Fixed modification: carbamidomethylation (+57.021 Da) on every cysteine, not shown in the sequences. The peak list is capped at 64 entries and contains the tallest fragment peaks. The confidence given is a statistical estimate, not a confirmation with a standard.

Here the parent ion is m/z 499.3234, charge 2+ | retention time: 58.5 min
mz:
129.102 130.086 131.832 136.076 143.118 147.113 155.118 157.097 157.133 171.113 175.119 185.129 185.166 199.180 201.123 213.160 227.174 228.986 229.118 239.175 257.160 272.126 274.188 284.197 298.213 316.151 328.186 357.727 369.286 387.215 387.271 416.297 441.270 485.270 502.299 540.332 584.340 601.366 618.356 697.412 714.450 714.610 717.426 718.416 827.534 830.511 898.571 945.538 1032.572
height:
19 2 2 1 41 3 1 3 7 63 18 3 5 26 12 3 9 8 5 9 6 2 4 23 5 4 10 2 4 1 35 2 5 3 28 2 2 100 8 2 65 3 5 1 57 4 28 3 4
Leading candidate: VALIVDIVR - 0.99
PTMs: none | Formula: C46H84N12O12 | Monoisotopic mass: 996.6332 Da | Precursor error: -0.9 ppm | Explained intensity: 86% | Bonds covered: 8 of 8 | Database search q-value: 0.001 | Precursor neutral mass: 996.632 Da | Stretches of unproven order: none
Fragment annotation: a2 at 143.118, int. AL-CO at 157.133, b2 at 171.113, y1 at 175.119, int. AL at 185.129, int. IV-CO at 185.166, int. LI-CO at 199.180, int. DI-CO at 201.123, int. IV at 213.160, int. LI at 227.174, int. DI at 229.118, y2-NH3 at 257.160, y2 at 274.188, b3 at 284.197, int. ALI at 298.213, int. IVD at 328.186, y6²⁺ at 357.727, y3 at 387.271, int. LIVD at 441.270, y4-NH3 at 485.270, y4 at 502.299, y5-NH3 at 584.340, y5 at 601.366, y6 at 714.450, y7 at 827.534, y8 at 898.571

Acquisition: Experimental condition: organism: Metallosphaera javensis; material: whole cells; treatment: none (host monoculture). The enzyme used for digestion was trypsin. The peptide ions were fragmented by HCD; the mass spectrometer was Orbitrap Exploris 480.